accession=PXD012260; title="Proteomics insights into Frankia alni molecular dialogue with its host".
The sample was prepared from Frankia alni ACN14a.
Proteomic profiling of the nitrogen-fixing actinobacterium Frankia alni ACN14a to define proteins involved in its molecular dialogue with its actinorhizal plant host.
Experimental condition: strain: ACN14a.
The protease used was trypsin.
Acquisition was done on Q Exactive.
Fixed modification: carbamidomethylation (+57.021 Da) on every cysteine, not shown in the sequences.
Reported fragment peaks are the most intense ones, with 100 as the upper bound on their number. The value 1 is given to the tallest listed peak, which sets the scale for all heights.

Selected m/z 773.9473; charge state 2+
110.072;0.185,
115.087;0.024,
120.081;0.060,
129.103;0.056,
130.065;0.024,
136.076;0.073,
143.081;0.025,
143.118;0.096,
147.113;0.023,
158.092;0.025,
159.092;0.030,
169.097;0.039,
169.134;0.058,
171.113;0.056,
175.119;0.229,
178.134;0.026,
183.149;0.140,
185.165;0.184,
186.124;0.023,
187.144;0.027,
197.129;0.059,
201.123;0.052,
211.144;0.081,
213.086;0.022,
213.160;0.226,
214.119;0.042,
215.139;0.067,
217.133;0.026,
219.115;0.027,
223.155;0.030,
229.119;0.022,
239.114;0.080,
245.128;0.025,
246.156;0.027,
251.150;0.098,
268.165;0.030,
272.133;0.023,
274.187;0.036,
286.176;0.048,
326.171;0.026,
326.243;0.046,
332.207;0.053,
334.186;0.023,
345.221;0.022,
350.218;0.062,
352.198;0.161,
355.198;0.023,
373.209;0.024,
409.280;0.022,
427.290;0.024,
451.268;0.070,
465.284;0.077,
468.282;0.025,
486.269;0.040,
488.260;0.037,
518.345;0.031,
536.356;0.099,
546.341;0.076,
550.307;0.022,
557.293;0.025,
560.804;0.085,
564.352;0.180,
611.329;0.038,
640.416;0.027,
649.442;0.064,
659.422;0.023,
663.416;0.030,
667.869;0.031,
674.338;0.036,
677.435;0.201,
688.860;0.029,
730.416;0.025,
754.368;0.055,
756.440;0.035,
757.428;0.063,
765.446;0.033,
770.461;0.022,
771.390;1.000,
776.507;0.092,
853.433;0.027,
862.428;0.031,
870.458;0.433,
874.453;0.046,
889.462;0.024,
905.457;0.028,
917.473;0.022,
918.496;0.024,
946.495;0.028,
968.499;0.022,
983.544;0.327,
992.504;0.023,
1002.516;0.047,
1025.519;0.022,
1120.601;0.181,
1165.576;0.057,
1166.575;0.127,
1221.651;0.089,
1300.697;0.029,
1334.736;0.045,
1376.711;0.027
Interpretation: LVLTHLVPWGNAAR
Reliability: 99%
Modifications: none | Molecular formula: C72H115N21O17 | Calculated mass: 1545.8780 Da | Precursor mass error: +1.3 ppm | Bond coverage: 10 of 13 | Protein match: Metallo-beta-lactamase domain-containing protein (FRAAL1504, Q0RQL4) | Order not fixed by the main ion series: L1-V2, G10-A12
Peak labels: 110.072 imm H, 115.087 internal AA-CO, 143.081 internal AA, 158.092 y1-NH3, 159.092 imm W, 169.134 internal VP-CO, 175.119 y1, 185.165 a2, 187.144 internal LT-CO, 197.129 internal VP, 213.160 b2, 215.139 internal LT, 223.155 internal HL-CO, 239.114 internal TH, 246.156 y2, 251.150 internal HL, 326.243 b3, 334.186 internal LTH-H2O, 350.218 internal HLV, 352.198 internal LTH, 409.280 b4-H2O, 427.290 b4, 451.268 internal VLTH, 465.284 internal LTHL, 488.260 y5, 536.356 a5, 546.341 b5-H2O, 560.804 y10++, 564.352 b5, 611.329 y11++, 649.442 a6, 659.422 b6-H2O, 667.869 y12++, 674.338 y6, 677.435 b6, 754.368 y7-NH3, 771.390 y7, 776.507 b7, 853.433 y8-NH3, 870.458 y8, 983.544 y9, 1120.601 y10, 1221.651 y11, 1334.736 y12